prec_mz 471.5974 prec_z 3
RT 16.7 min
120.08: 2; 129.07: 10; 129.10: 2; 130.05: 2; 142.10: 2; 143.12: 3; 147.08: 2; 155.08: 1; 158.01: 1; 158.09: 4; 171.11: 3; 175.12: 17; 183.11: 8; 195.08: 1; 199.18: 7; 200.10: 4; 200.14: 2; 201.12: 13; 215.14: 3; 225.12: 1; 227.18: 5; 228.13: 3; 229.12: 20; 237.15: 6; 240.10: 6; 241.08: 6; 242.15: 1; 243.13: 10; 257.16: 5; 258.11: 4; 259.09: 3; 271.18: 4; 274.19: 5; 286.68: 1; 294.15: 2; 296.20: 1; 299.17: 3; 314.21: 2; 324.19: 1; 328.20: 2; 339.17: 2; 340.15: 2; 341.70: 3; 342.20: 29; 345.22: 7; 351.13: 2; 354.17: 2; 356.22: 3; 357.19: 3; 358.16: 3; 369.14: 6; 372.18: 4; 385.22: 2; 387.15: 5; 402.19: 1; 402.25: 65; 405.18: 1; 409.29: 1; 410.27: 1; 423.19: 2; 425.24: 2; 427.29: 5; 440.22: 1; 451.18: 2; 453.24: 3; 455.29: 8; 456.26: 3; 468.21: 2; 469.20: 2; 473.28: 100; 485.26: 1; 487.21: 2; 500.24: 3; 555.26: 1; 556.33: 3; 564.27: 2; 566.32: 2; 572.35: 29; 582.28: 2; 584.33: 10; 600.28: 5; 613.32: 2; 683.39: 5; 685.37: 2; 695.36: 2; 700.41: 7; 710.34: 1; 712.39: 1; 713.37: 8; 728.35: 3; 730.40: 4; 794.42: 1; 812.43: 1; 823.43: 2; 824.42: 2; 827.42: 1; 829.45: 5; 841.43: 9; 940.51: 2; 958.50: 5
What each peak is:
129.07: int AG
143.12: int VA-CO
158.09: y1-NH3
171.11: int VA
175.12: y1
199.18: int LL-CO
200.10: int AGA
200.14: int QV-CO
201.12: a2
215.14: int LE-CO
225.12: int LE-H2O
227.18: int LL
228.13: int QV
229.12: b2
237.15: y5++
240.10: int EQ-H2O
241.08: int EE-H2O
243.13: int LE
257.16: y2-NH3
258.11: int EQ
259.09: int EE
274.19: y2
286.68: y6++
299.17: int QVA
314.21: a3
324.19: b3-H2O
328.20: y3-NH3
342.20: b3
345.22: y3
354.17: int LEE-H2O
356.22: int LLE
369.14: int EEQ-H2O
372.18: int LEE
385.22: y4-NH3
387.15: int EEQ
402.25: y4
427.29: a4
455.29: b4
456.26: y5-NH3
473.28: y5
485.26: int LLEE
500.24: int LEEQ
556.33: a5
566.32: b5-H2O
572.35: y6
584.33: b5
683.39: y7-NH3
685.37: a6
695.36: b6-H2O
700.41: y7
713.37: b6
812.43: y8-NH3
823.43: b7-H2O
829.45: y8
841.43: b7
940.51: b8
958.50: y9
Peptide matches:
  LDLLEEQVAGAVR: 99%
Formula: C61H105N17O21
Calculated mass: 1411.7671 Da
Cleavages seen: 11 of 12
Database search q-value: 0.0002
Observed mass: 1411.770 Da

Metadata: The sample: strain: H9c2. The proteins had been digested by trypsin. Fragmentation by HCD.